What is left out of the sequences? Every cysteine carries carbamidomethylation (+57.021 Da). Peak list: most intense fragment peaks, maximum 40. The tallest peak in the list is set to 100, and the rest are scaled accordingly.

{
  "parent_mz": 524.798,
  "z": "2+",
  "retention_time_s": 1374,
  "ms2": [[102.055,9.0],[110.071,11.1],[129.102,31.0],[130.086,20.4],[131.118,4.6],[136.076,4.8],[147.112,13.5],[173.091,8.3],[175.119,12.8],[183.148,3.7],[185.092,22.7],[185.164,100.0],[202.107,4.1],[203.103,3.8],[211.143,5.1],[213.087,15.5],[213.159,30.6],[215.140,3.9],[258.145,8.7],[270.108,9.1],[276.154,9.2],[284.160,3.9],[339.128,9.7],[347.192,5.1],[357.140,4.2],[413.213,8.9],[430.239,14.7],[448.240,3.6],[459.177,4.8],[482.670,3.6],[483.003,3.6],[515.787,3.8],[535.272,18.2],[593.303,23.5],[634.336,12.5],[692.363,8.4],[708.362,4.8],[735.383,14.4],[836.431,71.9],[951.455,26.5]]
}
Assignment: VITTVSTAEK
Confidence in the match: 99%
Mods: none | Bond coverage: 8 of 9 | Observed mass: 1047.581 Da | Stretches of unproven order: V1-I2
Fragment ions: {"102.06": "imm E", "129.10": "y1-H2O+", "130.09": "y1-NH3+", "147.11": "y1+", "173.09": "internal-TA", "185.09": "internal-TT-H2O", "185.16": "a2+", "203.10": "internal-TT", "213.16": "b2+", "215.14": "internal-IT", "258.15": "y2-H2O+", "276.15": "y2+", "347.19": "y3+", "448.24": "y4+", "515.79": "parent-H2O++", "535.27": "y5+", "634.34": "y6+", "735.38": "y7+", "836.43": "y8+"}

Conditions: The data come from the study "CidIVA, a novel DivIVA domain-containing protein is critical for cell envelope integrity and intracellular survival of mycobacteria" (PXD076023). Experimental condition: organism: Mycobacterium smegmatis; material: cell lysate immunoprecipitate; treatment: anti-FLAG pull-down; time: 12 h growth. The peptides come from proteins digested with trypsin. For these measurements the instrument was orbitrap and fragmentation was done by HCD.